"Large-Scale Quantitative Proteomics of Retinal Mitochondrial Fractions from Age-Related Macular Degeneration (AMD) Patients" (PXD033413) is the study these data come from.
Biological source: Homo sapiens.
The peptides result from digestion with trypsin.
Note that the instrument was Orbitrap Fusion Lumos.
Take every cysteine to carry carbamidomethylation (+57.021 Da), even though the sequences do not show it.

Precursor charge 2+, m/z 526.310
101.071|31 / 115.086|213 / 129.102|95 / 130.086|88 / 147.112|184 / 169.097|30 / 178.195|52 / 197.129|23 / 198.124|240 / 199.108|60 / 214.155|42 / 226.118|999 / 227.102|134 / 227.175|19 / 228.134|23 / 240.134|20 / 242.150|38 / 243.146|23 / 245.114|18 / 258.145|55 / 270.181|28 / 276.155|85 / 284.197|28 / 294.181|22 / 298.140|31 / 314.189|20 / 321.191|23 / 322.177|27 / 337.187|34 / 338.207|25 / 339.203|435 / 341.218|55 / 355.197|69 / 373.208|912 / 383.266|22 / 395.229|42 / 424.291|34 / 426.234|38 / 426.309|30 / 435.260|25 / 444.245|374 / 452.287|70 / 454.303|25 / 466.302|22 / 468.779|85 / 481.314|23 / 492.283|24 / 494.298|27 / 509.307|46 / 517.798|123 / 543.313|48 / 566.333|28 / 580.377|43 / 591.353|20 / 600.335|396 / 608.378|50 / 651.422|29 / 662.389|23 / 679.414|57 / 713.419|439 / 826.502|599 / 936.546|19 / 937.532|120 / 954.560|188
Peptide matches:
- PQLLGVAPEK (more likely than not, 70%)
- PQLIGVAPEK (less likely, 30%)
Fragment ions (first sequence):
Imm-Q 101.07
y1-H2O 129.10
y1-NH3 130.09
y1 147.11
internal AP 169.10
a2 198.12
internal PE-CO 199.11
internal QL-CO 214.16
b2 226.12
internal PE 227.10
internal LL 227.18
internal GVA 228.13
internal QL 242.15
y2-H2O 258.15
internal LGV 270.18
y2 276.16
internal LLG 284.20
internal APE 298.14
b3-H2O 321.19
b3-NH3 322.18
b3 339.20
internal LGVA 341.22
y3-H2O 355.20
y3 373.21
internal LLGV 383.27
a4 424.29
y4-H2O 426.23
b4-NH3 435.26
y4 444.25
b4 452.29
y9-H2O++ 468.78
a5 481.31
b5-NH3 492.28
b5 509.31
p-NH3++ 517.80
y5 543.31
b6-NH3 591.35
y6 600.34
b6 608.38
a7 651.42
b7-NH3 662.39
b7 679.41
y7 713.42
y8 826.50
y9-H2O 936.55
y9-NH3 937.53
y9 954.56